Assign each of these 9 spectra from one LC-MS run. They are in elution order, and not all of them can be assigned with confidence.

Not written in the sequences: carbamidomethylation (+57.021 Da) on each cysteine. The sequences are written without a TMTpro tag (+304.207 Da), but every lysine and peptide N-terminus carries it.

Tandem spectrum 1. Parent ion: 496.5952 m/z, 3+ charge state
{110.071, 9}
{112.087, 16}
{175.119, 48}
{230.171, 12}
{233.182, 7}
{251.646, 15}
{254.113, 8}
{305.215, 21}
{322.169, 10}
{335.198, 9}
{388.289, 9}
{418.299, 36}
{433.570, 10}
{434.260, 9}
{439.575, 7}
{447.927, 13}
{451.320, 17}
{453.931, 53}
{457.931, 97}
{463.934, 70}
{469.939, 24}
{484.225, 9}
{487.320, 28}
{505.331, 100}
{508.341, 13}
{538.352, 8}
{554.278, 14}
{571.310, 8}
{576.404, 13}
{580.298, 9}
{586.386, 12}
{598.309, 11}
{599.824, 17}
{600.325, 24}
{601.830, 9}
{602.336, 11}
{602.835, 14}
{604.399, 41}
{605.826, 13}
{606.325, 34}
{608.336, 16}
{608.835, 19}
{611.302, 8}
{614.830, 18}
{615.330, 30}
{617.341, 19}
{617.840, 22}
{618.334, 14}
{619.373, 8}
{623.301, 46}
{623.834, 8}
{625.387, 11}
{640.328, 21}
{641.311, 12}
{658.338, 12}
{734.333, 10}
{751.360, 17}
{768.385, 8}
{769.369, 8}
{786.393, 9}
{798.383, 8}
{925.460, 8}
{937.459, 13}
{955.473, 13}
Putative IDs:
* LSVQSS[+79.9663]GNRR (fair)
* LSVQS[+79.9663]SGNRR (speculative)
The site of the modification is ambiguous.
Source protein: Exocyst complex component 1 (EXOC1, Q9NV70)
Position in protein: 477-486
Species: Homo sapiens
Fragment assignments (first sequence):
* 505.331 = b2
* 463.934 = parent-98^3+
* 175.119 = y1
* 604.399 = b3
* 418.299 = b1
* 487.320 = b2-18
* 305.215 = intact tag
* 608.835 = b9-98^2+ isotope
* 112.087 = R-17 immonium
* 608.336 = b9-98^2+
* 251.646 = y4^2+
* 576.404 = a3
* 658.338 = y6-98
* 586.386 = b3-18
* 786.393 = y7-98
* 571.310 = y5-98

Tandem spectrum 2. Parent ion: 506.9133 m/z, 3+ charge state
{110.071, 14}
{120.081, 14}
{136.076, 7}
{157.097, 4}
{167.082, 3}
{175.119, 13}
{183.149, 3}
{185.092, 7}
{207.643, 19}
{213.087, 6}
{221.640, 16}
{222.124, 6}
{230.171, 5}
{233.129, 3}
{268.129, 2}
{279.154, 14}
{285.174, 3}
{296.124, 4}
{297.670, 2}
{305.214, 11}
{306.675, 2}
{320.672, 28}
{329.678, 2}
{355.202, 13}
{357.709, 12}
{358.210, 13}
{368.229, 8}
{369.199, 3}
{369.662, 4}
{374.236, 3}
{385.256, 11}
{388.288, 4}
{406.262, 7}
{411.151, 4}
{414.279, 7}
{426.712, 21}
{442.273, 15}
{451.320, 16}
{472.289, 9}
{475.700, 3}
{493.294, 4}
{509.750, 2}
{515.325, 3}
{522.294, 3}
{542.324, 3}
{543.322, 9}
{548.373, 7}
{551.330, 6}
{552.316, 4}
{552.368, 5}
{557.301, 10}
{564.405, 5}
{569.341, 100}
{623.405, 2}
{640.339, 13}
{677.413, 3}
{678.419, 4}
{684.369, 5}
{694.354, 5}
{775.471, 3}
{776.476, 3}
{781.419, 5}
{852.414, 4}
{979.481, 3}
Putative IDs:
* HDT[+79.9663]PDPSPLR (firm)
Source protein: BUD13 homolog (BUD13, Q9BRD0)
Position in protein: 157-166
Species: Homo sapiens
Residues the ladder does not order: P8-L9
Fragment assignments:
* 569.341 = y5
* 320.672 = b3-98^2+
* 426.712 = b5-98^2+
* 221.640 = b1^2+
* 442.273 = b1
* 110.071 = H immonium
* 279.154 = b2^2+
* 640.339 = b3-98
* 175.119 = y1
* 385.256 = y3
* 305.214 = intact tag
* 557.301 = b2
* 472.289 = y4
* 368.229 = y3-17
* 414.279 = a1
* 185.092 = int PS
* 551.330 = y5-18
* 213.087 = int PD
* 684.369 = y6
* 781.419 = y7
* 369.662 = b3^2+
* 552.316 = y5-17
* 157.097 = int PS-28
* 852.414 = b5-98
* 285.174 = y5^2+
* 979.481 = y9-98
* 167.082 = int PS-18
* 475.700 = b5^2+
* 369.199 = b4-98^2+

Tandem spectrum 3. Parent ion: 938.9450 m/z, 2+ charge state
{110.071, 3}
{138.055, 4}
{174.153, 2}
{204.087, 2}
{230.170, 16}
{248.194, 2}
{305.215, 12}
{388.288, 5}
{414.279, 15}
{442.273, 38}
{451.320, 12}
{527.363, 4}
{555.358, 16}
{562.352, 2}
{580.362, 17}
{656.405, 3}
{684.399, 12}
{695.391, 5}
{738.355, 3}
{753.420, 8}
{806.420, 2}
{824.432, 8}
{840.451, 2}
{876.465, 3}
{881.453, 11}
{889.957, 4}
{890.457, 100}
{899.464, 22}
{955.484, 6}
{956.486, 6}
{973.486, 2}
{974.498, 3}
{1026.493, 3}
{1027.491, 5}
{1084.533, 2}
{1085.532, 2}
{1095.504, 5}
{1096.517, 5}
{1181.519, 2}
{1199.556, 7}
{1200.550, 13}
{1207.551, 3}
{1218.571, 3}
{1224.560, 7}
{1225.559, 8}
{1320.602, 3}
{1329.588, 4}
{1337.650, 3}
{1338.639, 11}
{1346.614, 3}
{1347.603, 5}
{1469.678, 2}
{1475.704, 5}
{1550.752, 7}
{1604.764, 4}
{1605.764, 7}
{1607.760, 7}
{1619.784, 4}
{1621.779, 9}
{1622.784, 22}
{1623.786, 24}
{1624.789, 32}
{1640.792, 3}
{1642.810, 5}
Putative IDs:
* HLES[+79.9663]SDEDEK (good)
Source protein: Utrophin (UTRN, P46939)
Position in protein: 1792-1801
Species: Homo sapiens
Residues the ladder does not order: S5-D6
Fragment assignments:
* 442.273 = b1
* 580.362 = y2
* 555.358 = b2
* 414.279 = a1
* 305.215 = intact tag
* 451.320 = y1
* 684.399 = b3
* 1225.559 = y8-98 isotope
* 753.420 = b4-98
* 824.432 = y4
* 1224.560 = y8-98
* 1199.556 = b8-98
* 956.486 = b6-98 isotope
* 955.484 = b6-98
* 1095.504 = y7-98
* 695.391 = y3
* 527.363 = a2
* 889.957 = parent-98^2+
* 1337.650 = y9-98
* 1026.493 = y6
* 110.071 = H immonium
* 656.405 = a3
* 1085.532 = b7-98 isotope
* 1084.533 = b7-98
* 562.352 = y2-18
* 806.420 = y4-18
* 840.451 = b5-98

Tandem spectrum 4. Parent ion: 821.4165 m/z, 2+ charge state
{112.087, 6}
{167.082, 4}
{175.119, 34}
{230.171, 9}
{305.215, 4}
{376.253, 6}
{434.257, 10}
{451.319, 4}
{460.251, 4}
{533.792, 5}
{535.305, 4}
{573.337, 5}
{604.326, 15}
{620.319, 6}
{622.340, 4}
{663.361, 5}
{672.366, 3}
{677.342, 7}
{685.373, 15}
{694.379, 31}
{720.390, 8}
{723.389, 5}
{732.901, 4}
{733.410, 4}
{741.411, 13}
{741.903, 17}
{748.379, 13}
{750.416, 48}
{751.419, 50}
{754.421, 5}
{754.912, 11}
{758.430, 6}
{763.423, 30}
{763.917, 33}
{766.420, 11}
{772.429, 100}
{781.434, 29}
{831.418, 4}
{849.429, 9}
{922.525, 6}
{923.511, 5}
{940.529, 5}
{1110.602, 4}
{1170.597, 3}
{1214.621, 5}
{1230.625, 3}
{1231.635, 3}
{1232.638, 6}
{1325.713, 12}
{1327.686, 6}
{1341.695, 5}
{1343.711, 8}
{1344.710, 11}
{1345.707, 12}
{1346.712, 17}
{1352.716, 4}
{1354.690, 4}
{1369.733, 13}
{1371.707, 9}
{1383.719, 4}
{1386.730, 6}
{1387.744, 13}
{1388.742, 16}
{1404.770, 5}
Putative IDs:
* ETS[+79.9663]PNRIGLDR (firm)
Residues the ladder does not order: P4-R6, G8-D10
Fragment assignments:
* 772.429 = parent-98^2+
* 175.119 = y1
* 604.326 = b3-98
* 685.373 = b10-98^2+
* 1369.733 = b10-98
* 434.257 = b1
* 922.525 = y8-18
* 112.087 = R-17 immonium
* 940.529 = y8
* 573.337 = y5
* 923.511 = y8-17
* 305.215 = intact tag
* 460.251 = y4
* 1110.602 = y10-98
* 535.305 = b2

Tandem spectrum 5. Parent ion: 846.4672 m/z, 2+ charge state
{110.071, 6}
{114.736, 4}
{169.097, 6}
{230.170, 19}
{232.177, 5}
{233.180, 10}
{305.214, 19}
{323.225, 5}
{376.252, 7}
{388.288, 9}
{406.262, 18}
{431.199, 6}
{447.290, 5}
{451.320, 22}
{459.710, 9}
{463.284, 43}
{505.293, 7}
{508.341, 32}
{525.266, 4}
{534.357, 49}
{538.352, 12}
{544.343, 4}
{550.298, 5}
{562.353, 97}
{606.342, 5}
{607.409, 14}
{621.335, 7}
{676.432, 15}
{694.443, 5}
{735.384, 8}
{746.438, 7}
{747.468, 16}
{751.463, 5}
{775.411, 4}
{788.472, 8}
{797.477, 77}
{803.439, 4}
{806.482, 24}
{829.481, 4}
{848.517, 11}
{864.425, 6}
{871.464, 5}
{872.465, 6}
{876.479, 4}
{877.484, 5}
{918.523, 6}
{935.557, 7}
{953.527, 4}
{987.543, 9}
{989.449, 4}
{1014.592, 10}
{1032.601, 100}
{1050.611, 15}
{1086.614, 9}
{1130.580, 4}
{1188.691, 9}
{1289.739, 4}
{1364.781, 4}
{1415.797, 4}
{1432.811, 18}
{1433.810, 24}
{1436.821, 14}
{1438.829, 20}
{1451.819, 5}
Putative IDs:
* TGVPSTAS[+79.9663]VGK (firm)
Source protein: Protein ITPRID2 (ITPRID2, P28290)
Position in protein: 1127-1137
Species: Homo sapiens
Residues the ladder does not order: P4-S5, T6-A7
Fragment assignments:
* 1032.601 = y8-98
* 562.353 = b3
* 797.477 = parent-98^2+
* 534.357 = a3
* 463.284 = b2
* 508.341 = y2
* 451.320 = y1
* 305.214 = intact tag
* 406.262 = b1
* 747.468 = y5-98
* 676.432 = y4-98
* 607.409 = y3
* 848.517 = y6-98
* 987.543 = b8-98
* 1188.691 = y10-98
* 1086.614 = b9-98
* 935.557 = y7-98
* 746.438 = b5
* 918.523 = b7
* 1130.580 = y8
* 544.343 = b3-18
* 829.481 = b6-18

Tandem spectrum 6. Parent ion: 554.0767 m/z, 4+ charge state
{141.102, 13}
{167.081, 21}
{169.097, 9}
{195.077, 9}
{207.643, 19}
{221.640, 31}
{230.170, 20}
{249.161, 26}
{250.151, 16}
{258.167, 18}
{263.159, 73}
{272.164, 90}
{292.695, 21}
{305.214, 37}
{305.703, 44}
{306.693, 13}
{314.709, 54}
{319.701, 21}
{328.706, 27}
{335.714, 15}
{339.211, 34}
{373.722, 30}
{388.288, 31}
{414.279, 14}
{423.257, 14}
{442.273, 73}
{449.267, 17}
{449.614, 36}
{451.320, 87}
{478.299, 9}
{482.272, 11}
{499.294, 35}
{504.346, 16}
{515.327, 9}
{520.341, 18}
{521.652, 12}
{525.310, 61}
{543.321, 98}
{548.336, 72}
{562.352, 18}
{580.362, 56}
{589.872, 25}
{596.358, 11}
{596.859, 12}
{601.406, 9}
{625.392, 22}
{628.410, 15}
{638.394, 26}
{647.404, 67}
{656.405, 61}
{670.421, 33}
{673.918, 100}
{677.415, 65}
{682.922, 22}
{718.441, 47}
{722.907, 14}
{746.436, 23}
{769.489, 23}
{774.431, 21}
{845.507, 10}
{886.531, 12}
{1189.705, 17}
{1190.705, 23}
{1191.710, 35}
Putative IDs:
* HTIIPAKS[+79.9663]PEK (firm)
Source protein: Myoferlin (MYOF, Q9NZM1)
Position in protein: 1908-1918
Species: Homo sapiens
Residues the ladder does not order: P5-S8
Fragment assignments:
* 673.918 = y7-98^2+
* 543.321 = b2
* 272.164 = b2^2+
* 451.320 = y1
* 263.159 = b2-18^2+
* 442.273 = b1
* 677.415 = y3
* 656.405 = b3
* 525.310 = b2-18
* 580.362 = y2
* 305.214 = intact tag
* 339.211 = y3^2+
* 221.640 = b1^2+
* 373.722 = y4-98^2+
* 328.706 = b3^2+
* 638.394 = b3-18
* 589.872 = y5-98^2+
* 746.436 = y4-98
* 769.489 = b4
* 625.392 = y6-98^2+
* 319.701 = b3-18^2+
* 562.352 = y2-18
* 504.346 = int AK
* 628.410 = a3
* 414.279 = a1
* 722.907 = y7^2+
* 141.102 = int PA-28
* 482.272 = y7^3+
* 169.097 = int PA
* 515.327 = a2

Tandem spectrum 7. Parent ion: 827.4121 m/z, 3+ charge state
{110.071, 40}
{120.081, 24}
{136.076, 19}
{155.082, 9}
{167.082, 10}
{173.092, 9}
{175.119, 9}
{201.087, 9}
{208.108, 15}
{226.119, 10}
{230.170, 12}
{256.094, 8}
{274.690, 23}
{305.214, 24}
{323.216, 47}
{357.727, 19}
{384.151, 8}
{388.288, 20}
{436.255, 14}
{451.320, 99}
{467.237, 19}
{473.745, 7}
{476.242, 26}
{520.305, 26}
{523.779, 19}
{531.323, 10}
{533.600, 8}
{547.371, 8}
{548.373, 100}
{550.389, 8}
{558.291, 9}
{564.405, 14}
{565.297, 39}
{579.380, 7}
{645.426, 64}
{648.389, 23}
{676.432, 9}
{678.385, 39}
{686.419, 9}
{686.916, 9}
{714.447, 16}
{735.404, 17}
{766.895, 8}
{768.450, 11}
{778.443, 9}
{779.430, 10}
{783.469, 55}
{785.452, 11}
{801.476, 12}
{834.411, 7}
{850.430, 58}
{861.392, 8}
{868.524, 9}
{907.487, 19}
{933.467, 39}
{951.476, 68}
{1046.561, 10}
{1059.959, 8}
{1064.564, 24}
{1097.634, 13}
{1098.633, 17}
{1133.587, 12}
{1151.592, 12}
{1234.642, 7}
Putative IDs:
* MEIGDTLSTAEESS[+79.9663]PPK (firm)
Source protein: Histone-lysine N-methyltransferase SETD2 (SETD2, Q9BYW2)
Position in protein: 118-134
Species: Homo sapiens
Residues the ladder does not order: T9-S14
Fragment assignments:
* 548.373 = y2
* 451.320 = y1
* 951.476 = b6
* 645.426 = y3
* 850.430 = b5
* 323.216 = y3^2+
* 678.385 = b3
* 565.297 = b2
* 933.467 = b6-18
* 305.214 = intact tag
* 1064.564 = b7
* 274.690 = y2^2+
* 357.727 = y4-98^2+
* 735.404 = b4
* 714.447 = y4-98
* 436.255 = b1
* 801.476 = y5-98
* 1151.592 = b8
* 1133.587 = b8-18
* 173.092 = int TA
* 201.087 = int AE
* 155.082 = int TA-18
* 1234.642 = b9-18

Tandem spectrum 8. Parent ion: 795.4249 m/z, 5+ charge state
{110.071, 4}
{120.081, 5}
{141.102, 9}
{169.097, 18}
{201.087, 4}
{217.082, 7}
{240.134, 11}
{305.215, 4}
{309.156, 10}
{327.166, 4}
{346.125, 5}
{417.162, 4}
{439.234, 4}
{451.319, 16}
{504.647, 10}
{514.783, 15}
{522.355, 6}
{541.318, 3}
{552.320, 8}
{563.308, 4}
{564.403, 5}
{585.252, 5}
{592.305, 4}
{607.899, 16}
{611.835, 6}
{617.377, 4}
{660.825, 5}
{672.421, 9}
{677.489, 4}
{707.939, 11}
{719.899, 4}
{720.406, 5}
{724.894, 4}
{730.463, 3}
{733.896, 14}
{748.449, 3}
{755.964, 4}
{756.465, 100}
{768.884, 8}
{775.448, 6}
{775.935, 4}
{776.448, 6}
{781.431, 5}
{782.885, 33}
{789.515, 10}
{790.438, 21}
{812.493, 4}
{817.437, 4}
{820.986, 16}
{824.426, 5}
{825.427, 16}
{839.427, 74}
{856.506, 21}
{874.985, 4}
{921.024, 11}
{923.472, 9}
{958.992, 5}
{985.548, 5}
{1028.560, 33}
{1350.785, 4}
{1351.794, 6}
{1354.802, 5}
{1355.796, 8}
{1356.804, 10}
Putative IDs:
* WQRPSS[+79.9663]PPPFLPAASEEAEPAEGLRVPGLAK (good)
* WQRPS[+79.9663]SPPPFLPAASEEAEPAEGLRVPGLAK (speculative)
The site of the modification is ambiguous.
Source protein: Taperin (TPRN, Q4KMQ1)
Position in protein: 413-443
Species: Homo sapiens
Residues the ladder does not order: W1-R3, P4-P8, P9-F10, P12-A13, G23-V26, P27-L29
Fragment assignments (first sequence):
* 756.465 = y12^2+
* 839.427 = b11^2+
* 1028.560 = b6-98
* 782.885 = b10^2+
* 790.438 = b11-98^2+
* 856.506 = y14^2+
* 169.097 = int PA
* 451.319 = y1
* 820.986 = y13^2+
* 607.899 = y9^2+
* 514.783 = b6-98^2+
* 733.896 = b10-98^2+
* 707.939 = y11^2+
* 921.024 = y15^2+
* 240.134 = int PAA
* 789.515 = y5
* 504.647 = y12^3+
* 923.472 = b13^2+
* 672.421 = y10^2+
* 141.102 = int PA-28
* 552.320 = int PPPFL
* 217.082 = int SE
* 611.835 = b8-98^2+
* 522.355 = y2
* 775.448 = b3
* 585.252 = int PAASEE
* 958.992 = b14^2+
* 985.548 = y16^2+
* 120.081 = F immonium
* 660.825 = b8^2+
* 346.125 = int SEE
* 327.166 = int PAAS
* 439.234 = int PPPF
* 305.215 = intact tag
* 201.087 = int EA
* 417.162 = int ASEE
* 563.308 = b7-98^2+

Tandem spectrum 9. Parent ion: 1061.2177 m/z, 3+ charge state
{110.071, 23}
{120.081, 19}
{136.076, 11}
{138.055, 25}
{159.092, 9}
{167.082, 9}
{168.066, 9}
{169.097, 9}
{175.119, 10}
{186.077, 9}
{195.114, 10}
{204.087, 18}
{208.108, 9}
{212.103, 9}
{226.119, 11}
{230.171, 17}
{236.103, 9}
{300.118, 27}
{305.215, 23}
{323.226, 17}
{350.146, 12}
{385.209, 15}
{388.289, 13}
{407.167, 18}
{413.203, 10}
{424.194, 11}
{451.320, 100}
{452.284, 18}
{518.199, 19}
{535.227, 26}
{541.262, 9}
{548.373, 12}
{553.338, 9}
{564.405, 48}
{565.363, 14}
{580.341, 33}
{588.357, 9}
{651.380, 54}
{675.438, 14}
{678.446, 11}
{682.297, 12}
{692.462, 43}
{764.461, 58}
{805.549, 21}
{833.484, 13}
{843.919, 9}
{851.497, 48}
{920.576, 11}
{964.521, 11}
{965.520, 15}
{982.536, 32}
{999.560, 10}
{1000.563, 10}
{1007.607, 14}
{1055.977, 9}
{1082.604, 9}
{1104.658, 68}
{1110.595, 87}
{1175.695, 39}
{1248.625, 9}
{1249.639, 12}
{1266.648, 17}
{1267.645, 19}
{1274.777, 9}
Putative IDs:
* FQALSMQSS[+79.9663]PNGQFVAPSDIQLK (good)
* FQALSMQS[+79.9663]SPNGQFVAPSDIQLK (speculative)
The site of the modification is ambiguous.
Source protein: Zinc finger MYM-type protein 2 (ZMYM2, Q9UBW7)
Position in protein: 616-638
Species: Homo sapiens
Residues the ladder does not order: S8-F14
Fragment assignments (first sequence):
* 451.320 = y1
* 1110.595 = b7
* 1104.658 = y7
* 764.461 = b4
* 651.380 = b3
* 851.497 = b5
* 564.405 = y2
* 692.462 = y3
* 1175.695 = y8
* 580.341 = b2
* 982.536 = b6
* 300.118 = int PSD
* 305.215 = intact tag
* 805.549 = y4
* 1267.645 = b9-98 isotope
* 120.081 = F immonium
* 452.284 = b1
* 1266.648 = b9-98
* 1007.607 = y6
* 675.438 = y3-17
* 833.484 = b5-18
* 964.521 = b6-18
* 920.576 = y5
* 413.203 = int PSDI
* 541.262 = int PSDIQ
* 1274.777 = y9
* 1082.604 = a7
* 169.097 = int AP
* 588.357 = y8^2+
* 212.103 = int PN

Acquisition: The sample is from Homo sapiens. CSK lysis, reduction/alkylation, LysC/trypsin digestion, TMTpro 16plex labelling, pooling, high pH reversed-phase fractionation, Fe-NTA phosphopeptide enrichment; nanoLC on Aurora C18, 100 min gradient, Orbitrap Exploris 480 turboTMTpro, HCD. The peptides come from proteins digested with trypsin. Run on Orbitrap Exploris 480, fragmented with HCD.